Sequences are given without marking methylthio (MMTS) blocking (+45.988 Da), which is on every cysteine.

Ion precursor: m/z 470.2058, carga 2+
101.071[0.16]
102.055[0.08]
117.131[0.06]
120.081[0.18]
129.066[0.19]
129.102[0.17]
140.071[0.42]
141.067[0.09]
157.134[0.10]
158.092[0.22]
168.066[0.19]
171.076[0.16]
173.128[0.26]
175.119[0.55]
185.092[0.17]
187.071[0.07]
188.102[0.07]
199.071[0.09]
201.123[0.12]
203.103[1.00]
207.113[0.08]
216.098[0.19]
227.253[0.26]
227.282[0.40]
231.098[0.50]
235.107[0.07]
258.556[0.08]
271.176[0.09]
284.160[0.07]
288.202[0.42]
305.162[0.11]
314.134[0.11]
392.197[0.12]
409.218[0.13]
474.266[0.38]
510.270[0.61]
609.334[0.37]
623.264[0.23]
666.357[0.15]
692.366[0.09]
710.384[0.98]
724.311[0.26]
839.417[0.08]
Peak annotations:
175.119	y1
288.202	y2
474.266	y4
623.264	y5
724.311	y6
216.098	b2
158.092	y1-NH3
271.176	y2-NH3
199.071	b2-NH3
188.102	a2
102.055	immonium E
Ranking:
#1 TNTCGELR - 99%
Modifications: only the fixed ones | Precursor error: +2.2 ppm | Share of listed intensity explained: 26% | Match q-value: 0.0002 | Protein's organism: Homo sapiens | Observed mass: 938.397 Da

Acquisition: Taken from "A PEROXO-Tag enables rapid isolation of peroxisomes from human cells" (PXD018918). The sample comes from Homo sapiens. Conditions of this sample: strain: HEK293T; material: whole-cell lysate; extract: none (whole-cell digest); pool: Control-PEROXO and HA-PEROXO cells combined, high pH fractionated. Enzyme: trypsin. Run on Q Exactive HF-X.